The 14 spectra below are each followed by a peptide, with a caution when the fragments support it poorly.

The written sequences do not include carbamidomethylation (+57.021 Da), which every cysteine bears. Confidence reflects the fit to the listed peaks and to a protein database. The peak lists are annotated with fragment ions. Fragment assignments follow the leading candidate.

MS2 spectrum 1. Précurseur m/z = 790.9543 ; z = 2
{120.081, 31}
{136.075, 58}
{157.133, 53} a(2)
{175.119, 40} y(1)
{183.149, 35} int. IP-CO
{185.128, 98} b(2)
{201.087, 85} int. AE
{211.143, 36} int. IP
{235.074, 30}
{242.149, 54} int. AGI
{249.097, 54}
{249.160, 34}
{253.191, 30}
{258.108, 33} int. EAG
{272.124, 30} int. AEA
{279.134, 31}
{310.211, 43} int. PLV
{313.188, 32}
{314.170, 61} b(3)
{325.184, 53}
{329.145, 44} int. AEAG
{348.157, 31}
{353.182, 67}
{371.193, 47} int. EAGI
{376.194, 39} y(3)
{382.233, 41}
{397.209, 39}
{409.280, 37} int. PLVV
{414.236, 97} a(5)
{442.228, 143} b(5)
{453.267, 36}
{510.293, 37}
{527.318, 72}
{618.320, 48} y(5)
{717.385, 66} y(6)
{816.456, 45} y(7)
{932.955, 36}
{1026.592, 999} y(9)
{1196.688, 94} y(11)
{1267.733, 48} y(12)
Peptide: LAEAGIPLVVIENSR (firm)
Mass error: +0.4 ppm
Observed mass: 1579.894 Da
Order not shown by the fragments: L1-A2, P7-L8, I11-E12, N13-S14

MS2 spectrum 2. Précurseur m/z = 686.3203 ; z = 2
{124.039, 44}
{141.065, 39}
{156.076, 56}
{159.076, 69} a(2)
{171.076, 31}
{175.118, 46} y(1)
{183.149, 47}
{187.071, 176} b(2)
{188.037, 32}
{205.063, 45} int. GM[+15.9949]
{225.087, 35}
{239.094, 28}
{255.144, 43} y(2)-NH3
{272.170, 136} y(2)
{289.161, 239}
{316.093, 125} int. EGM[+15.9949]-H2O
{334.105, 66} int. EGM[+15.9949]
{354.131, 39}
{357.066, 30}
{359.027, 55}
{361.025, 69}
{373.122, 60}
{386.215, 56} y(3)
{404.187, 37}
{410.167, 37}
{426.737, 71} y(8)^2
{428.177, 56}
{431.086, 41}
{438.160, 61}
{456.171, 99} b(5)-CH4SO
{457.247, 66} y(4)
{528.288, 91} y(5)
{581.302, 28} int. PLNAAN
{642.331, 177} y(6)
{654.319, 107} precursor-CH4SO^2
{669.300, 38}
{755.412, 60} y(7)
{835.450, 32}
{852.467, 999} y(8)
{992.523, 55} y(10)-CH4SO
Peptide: GEEGM[+15.9949]PLNAANPR (firm)
Mass error: +0.9 ppm
Observed mass: 1370.626 Da
Order not shown by the fragments: G1-E2, E3-M5

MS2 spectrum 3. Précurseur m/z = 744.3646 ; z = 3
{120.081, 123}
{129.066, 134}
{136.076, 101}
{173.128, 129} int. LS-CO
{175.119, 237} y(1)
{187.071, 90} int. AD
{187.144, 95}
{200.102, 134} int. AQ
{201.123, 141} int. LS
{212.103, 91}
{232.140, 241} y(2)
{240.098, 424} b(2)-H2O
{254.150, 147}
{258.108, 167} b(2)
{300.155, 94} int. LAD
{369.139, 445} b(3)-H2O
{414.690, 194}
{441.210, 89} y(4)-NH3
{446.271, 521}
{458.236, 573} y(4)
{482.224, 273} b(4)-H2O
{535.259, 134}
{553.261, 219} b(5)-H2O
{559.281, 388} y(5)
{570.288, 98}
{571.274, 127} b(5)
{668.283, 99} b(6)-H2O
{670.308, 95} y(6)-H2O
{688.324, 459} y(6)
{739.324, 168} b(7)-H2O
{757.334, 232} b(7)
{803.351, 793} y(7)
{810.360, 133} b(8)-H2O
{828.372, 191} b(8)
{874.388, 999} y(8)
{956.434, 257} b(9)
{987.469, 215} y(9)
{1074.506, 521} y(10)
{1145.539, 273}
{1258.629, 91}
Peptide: EQELADAAQLSSLADETPEGR isolated at M+1 (good)
Observed mass: 2230.072 Da (M+1 peak)
Order not shown by the fragments: E1-Q2, E3-A5, D6-A7, L10-S11, P18-E19

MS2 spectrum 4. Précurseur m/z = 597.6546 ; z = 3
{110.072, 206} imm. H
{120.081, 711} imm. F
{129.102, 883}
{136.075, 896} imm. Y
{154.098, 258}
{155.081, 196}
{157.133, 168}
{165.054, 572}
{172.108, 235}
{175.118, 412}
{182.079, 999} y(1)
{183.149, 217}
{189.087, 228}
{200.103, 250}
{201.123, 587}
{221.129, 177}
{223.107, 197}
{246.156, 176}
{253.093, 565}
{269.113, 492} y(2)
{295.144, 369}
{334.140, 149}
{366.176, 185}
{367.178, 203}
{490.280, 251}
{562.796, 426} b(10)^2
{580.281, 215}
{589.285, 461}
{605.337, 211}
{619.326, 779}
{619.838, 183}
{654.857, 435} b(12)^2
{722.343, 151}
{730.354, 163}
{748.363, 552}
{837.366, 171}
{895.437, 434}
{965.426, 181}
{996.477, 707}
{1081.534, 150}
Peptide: KVVEFAQQHGIAITSY (good)
Mass error: +3.2 ppm
Observed mass: 1789.942 Da
Order not shown by the fragments: K1-G10, I11-A12, I13-T14

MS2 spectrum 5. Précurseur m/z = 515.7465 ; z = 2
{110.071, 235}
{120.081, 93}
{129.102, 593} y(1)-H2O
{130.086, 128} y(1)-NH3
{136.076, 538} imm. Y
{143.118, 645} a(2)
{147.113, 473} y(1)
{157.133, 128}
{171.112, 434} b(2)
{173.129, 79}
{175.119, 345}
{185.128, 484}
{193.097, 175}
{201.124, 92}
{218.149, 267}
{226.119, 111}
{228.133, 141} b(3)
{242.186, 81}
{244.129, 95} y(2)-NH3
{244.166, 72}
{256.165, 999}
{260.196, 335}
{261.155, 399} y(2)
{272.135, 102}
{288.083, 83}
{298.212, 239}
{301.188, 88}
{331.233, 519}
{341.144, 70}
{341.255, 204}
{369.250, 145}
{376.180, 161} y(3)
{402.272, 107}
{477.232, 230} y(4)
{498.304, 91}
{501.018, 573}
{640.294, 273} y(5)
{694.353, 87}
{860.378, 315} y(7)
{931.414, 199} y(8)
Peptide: VAGYYTDNK (firm)
Mass error: +1.7 ppm
Observed mass: 1029.478 Da
Order not shown by the fragments: none

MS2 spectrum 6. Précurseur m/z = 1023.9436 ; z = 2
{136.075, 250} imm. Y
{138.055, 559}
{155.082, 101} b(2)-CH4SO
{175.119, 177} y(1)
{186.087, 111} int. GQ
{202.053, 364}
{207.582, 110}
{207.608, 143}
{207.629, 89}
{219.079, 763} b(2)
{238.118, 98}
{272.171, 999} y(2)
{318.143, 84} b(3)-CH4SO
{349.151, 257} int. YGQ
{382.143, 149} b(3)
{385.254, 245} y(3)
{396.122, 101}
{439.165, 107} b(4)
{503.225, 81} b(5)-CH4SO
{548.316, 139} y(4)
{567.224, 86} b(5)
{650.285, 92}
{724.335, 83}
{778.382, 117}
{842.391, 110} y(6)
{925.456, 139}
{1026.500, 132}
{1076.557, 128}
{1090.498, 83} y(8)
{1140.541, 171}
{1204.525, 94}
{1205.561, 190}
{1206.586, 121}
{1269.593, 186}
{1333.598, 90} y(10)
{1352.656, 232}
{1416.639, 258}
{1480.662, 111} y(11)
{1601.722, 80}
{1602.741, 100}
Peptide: AM[+15.9949]YGQFENTFM[+31.9898]MYLPR (tentative); alternatively AM[+15.9949]YGQFENTFMM[+31.9898]YLPR (tentative)
Too few site-determining ions to place the modification firmly.
Observed mass: 2045.873 Da

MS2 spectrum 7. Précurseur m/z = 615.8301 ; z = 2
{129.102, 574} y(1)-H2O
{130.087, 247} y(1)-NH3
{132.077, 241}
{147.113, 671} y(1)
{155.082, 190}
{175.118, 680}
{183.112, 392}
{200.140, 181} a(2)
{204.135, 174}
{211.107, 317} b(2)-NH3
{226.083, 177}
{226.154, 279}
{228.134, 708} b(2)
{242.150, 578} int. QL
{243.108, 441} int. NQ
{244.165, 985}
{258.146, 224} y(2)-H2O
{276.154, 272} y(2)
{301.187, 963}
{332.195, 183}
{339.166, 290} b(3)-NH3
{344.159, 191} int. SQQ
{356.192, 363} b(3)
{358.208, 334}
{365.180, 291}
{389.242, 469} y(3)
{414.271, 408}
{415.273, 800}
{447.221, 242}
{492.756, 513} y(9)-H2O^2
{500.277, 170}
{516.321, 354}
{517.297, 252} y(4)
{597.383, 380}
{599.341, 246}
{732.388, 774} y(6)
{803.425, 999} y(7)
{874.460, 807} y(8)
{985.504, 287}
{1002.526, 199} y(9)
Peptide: LNQAASQQLEK isolated at M+1 (firm)
Observed mass: 1229.646 Da (M+1 peak)
Order not shown by the fragments: L1-N2, S6-Q7

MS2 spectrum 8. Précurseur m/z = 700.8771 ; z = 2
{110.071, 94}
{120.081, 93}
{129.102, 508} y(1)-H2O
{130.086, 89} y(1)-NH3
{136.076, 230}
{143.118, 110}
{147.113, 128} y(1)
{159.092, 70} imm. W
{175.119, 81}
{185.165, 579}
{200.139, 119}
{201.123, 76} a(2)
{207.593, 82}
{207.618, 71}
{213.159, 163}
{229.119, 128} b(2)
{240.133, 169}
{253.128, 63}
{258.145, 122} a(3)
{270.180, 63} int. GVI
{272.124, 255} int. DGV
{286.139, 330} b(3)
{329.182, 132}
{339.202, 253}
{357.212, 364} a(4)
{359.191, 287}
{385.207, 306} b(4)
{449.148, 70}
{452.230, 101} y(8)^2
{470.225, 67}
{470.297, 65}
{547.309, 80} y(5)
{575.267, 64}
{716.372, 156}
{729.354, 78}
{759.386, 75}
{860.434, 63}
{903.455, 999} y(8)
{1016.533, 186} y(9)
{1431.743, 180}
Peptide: LDGVIP[+15.9949]GWTEGLK (tentative); alternatively LDGVIPGW[+15.9949]TEGLK (speculative)
Too few site-determining ions to place the modification firmly.
Observed mass: 1399.740 Da

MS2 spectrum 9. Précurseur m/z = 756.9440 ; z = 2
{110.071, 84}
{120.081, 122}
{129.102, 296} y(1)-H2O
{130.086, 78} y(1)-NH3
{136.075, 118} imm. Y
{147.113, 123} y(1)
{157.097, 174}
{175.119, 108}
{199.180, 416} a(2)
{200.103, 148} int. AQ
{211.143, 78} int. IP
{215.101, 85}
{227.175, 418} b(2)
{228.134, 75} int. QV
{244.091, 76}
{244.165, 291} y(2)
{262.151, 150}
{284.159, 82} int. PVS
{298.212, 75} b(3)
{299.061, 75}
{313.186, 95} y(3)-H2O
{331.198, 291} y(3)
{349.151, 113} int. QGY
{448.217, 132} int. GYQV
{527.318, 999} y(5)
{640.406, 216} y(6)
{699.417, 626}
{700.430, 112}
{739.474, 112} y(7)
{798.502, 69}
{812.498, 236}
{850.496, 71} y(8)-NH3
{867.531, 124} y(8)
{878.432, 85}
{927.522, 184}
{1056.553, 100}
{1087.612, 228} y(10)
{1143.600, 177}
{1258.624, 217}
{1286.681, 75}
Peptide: LLAQGYQVIPVSPK (firm)
Mass error: +1.5 ppm
Observed mass: 1511.873 Da
Order not shown by the fragments: G5-Y6, P10-V11

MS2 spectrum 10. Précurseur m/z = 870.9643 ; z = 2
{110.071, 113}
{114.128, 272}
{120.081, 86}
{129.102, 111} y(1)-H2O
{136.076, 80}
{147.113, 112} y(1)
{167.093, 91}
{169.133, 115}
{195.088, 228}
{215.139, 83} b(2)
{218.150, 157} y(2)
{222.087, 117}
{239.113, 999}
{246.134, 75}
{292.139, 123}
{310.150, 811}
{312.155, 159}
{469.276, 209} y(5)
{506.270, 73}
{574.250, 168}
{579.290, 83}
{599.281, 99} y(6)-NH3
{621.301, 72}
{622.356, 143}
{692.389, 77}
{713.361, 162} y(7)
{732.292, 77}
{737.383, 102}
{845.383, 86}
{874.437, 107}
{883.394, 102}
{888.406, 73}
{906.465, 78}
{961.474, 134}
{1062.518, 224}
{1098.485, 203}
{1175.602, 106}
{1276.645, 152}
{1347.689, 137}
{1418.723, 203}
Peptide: ITGQTLDVSIPM[+15.9949]PPGAK (tentative)
Observed mass: 1739.914 Da

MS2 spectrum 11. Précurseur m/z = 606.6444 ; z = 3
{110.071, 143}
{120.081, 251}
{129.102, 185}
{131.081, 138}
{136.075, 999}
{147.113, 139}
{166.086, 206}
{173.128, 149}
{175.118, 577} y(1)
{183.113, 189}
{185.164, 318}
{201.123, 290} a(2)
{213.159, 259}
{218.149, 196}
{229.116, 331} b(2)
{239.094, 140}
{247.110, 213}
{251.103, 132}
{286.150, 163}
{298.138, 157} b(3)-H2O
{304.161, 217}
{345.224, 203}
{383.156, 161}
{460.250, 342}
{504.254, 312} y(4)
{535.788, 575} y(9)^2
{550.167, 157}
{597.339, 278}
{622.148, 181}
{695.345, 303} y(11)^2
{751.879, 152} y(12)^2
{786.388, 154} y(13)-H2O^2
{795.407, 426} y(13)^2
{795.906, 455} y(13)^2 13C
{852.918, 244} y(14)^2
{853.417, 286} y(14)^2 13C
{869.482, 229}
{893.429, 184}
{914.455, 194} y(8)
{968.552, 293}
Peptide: LDSITW[+31.9898]RPVVDNNTR (good)
Mass error: +2.5 ppm
Observed mass: 1816.911 Da
Order not shown by the fragments: T5-W6, P8-D11, N12-T14

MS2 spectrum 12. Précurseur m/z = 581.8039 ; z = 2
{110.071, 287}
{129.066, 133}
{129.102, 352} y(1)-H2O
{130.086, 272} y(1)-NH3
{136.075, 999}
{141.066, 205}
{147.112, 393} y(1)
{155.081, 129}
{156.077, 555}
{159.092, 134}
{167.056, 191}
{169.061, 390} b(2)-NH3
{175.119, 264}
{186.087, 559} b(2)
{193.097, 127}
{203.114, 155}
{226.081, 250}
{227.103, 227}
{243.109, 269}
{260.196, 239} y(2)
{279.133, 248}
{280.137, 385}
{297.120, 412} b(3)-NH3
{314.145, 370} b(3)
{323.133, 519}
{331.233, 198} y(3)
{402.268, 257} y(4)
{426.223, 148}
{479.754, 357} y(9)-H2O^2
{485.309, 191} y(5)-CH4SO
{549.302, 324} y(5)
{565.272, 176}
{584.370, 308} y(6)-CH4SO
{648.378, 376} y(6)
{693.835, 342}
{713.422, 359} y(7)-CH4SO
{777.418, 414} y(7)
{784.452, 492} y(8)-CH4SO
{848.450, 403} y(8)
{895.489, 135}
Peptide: ANQAEVM[+15.9949]AALK isolated at M+1 (firm)
Observed mass: 1161.593 Da (M+1 peak)
Order not shown by the fragments: A1-N2

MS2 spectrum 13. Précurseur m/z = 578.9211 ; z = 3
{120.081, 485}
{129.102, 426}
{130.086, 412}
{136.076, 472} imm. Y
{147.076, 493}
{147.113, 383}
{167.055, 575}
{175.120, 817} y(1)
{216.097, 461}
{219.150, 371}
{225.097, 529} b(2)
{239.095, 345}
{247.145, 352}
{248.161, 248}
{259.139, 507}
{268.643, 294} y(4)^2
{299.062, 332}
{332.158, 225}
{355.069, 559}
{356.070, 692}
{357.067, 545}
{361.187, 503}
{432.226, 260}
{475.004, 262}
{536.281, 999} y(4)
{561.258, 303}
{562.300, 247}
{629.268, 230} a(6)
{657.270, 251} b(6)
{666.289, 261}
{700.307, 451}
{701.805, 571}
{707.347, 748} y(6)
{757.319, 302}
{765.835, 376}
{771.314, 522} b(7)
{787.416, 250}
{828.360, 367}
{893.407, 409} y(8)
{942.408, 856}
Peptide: SHPGDYNAGEGNPTYR (good)
Mass error: +1.2 ppm
Observed mass: 1733.741 Da
Order not shown by the fragments: S1-H2, P3-Y6, G9-E10, G11-N12, P13-Y15

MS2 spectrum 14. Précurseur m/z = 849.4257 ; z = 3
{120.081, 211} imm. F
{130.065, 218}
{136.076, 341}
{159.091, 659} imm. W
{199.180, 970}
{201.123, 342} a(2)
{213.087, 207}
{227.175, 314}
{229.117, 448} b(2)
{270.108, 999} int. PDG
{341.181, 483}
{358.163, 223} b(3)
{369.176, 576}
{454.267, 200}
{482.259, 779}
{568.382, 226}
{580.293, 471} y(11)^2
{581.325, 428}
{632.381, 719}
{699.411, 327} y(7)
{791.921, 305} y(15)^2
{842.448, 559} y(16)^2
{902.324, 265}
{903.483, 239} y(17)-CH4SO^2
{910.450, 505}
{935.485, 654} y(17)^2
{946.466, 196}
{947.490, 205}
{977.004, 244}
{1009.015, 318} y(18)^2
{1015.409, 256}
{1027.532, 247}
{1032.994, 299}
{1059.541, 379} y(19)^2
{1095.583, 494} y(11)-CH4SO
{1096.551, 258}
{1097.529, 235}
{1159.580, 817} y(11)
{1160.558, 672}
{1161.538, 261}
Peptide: VEEATFWTGLRPM[+15.9949]TPDGTPIVGR (speculative); alternatively VEEATFWTGLRP[+15.9949]MTPDGTPIVGR (speculative)
Too few site-determining ions to place the modification firmly.
Observed mass: 2545.255 Da

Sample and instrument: Proteolytic enzyme: trypsin. Acquisition: HCD on Q Exactive.